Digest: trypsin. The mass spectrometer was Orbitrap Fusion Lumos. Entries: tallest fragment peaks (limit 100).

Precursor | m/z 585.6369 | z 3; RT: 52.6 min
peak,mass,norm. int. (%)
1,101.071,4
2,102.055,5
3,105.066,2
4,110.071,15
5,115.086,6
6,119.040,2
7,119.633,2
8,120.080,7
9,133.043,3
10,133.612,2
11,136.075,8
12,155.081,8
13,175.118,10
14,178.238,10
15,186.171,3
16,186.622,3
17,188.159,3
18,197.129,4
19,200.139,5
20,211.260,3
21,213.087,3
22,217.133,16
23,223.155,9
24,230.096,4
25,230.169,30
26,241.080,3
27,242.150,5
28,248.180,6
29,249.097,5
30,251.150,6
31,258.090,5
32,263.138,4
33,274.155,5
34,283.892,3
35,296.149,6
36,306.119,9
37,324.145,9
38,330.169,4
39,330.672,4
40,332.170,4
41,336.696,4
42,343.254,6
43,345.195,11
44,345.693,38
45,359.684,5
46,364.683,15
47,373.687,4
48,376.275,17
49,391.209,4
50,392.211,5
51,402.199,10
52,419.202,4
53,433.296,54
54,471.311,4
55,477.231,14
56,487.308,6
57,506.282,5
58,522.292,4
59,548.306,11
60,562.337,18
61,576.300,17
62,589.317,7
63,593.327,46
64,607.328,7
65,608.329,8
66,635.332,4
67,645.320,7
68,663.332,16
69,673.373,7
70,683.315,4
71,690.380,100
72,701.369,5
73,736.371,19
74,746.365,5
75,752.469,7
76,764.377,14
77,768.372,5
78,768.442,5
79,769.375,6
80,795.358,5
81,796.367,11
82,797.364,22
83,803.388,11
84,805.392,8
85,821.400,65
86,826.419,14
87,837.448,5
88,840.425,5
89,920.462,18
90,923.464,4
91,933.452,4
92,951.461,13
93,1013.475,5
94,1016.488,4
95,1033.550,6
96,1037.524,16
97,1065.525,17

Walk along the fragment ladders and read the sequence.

The precursor sits at m/z 585.6369 with charge 3+, so the neutral mass is 1753.889 Da.

y ions read from the C-terminal end; the starting point is water plus a proton (19.018):
y1 376.275: +357.257 = K(+229.16)
y2 433.296: +57.021 = G
y3 593.327: +160.031 = C(+57.02)
y4 690.380: +97.053 = P
y5 837.448: +147.068 = F
From the final y ion to the full peptide (MH+): 917.45 = unidentified residues

The b-ion series, read from the N-terminus, with a start of 1.007 (one proton):
b2 477.231: +476.224 = a gap consistent with C(+57.02) + S, after taking off the terminal +229.16
b3 576.300: +99.069 = V
b4 663.332: +87.032 = S
b5 764.377: +101.045 = T
b6 821.400: +57.023 = G
b8 1065.525: +244.125 = a gap consistent with F + P, or L/I + M

b 821.400 plus y 837.448 differs from the neutral mass plus two protons by 97.06 = P

Sequence with mass gaps: [gap 476.224]VSTGPFPC[+57.0215]GK[+229.1629].

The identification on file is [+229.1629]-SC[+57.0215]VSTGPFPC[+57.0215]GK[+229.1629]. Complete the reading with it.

476.224: [+229.1629]-SC[+57.0215], 476.226 by calculation
Calculated mass 1753.890 Da; observed 1753.889 Da.

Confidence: confident, 99%
Labelled peaks: imm(F) (120.080), imm(C(cam)) (133.043), GP internal (155.081), PC[+57.0215]-CO internal (230.096), tag ion (230.169), PC[+57.0215] internal (258.090), y4++ (345.693), y1+ (376.275), y2+ (433.296), b2+ (477.231), a3+ (548.306), b3+ (576.300), y3+ (593.327), b4-H2O+ (645.320), b4+ (663.332), y4+ (690.380), b5-H2O+ (746.365), b5+ (764.377), b6-H2O+ (803.388), b6+ (821.400), y5+ (837.448), a8+ (1037.524), b8+ (1065.525)